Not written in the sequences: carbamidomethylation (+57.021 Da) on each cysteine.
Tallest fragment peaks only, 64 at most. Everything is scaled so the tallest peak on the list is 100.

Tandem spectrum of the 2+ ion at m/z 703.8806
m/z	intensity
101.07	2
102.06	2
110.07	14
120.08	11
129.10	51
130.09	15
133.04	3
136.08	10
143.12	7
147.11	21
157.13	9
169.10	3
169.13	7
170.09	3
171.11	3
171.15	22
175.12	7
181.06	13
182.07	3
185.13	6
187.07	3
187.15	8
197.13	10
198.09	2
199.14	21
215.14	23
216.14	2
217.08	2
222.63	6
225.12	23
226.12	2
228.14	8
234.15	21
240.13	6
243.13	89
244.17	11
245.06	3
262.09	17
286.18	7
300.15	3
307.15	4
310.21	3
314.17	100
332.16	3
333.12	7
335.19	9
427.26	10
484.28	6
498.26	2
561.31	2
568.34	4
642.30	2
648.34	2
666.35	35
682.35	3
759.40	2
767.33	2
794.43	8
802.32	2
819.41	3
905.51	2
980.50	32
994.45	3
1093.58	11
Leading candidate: [Formyl]-TLALGEKPAYTSK (good)
Chemical formula: C63H103N15O21; Backbone bonds with an ion: 10 of 12; Measured neutral mass: 1405.747 Da; Order not shown by the fragments: T1-L2, P8-A9
Fragment annotation: 147.11 y1, 234.15 y2, 335.19 y3, 498.26 y4, 666.35 y6, 794.43 y7, 980.50 y9, 1093.58 y10, 243.13 b2, 314.17 b3, 427.26 b4, 484.28 b5, 129.10 y1-18, 130.09 y1-17, 216.14 y2-18, 648.34 y6-18, 225.12 b2-18, 102.06 a1, 215.14 a2, 286.18 a3, 143.12 internal LG-28, 157.13 internal LA-28, 169.10 internal PA, 171.11 internal LG, 185.13 internal LA, 187.07 internal GE, 300.15 internal LGE, 332.16 internal PAY, 136.08 Imm-Y

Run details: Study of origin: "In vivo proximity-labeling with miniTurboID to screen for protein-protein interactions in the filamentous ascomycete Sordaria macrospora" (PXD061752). The sample material stems from Sordaria macrospora. Recorded for this sample: material: mycelium, biotin affinity-enriched proteins; medium: Biomalt maize medium. The protease here was trypsin. Spectra from Q Exactive HF. Fragment peaks have been charge-reduced to 1+ wherever their charge could be determined.